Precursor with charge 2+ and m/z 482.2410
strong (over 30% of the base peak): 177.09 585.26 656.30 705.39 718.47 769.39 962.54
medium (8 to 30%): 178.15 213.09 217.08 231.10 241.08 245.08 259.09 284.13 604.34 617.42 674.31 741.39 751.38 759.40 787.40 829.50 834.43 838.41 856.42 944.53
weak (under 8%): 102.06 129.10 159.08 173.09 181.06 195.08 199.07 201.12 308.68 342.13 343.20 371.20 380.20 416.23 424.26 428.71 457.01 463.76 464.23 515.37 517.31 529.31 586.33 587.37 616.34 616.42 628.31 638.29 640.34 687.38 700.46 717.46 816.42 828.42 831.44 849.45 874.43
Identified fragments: 177.09 y2, 517.31 y5, 604.34 y6, 705.39 y7, 834.43 y8, 259.09 b2, 674.31 b6, 787.40 b7, 874.43 b8, 159.08 y2-H2O, 343.20 y4-H2O, 586.33 y6-H2O, 687.38 y7-H2O, 816.42 y8-H2O, 241.08 b2-H2O, 342.13 b3-H2O, 585.26 b5-H2O, 656.30 b6-H2O, 769.39 b7-H2O, 856.42 b8-H2O, 428.71 b8-H2O²⁺, 102.06 a1, 231.10 a2, 759.40 a7, 201.12 internal-LS, 416.23 internal-TSRA
Hits:
#1 EETSRALSA, probability 99%
Calculated mass: 962.4669 Da
Precursor error: +0.6 ppm
Cleavages seen: 7 of 8
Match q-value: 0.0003
Source protein: Plectin (PLEC, Q15149)
Protein positions: 3302-3310
Precursor neutral mass: 962.467 Da
Residues the ladder does not order: R5-A6

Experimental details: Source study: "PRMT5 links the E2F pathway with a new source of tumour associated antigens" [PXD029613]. Derived from Homo sapiens. Conditions of this sample: strain: HCT116; material: colon cancer cells. Digestion protocol: none (no protease). Spectra from Orbitrap Fusion Lumos.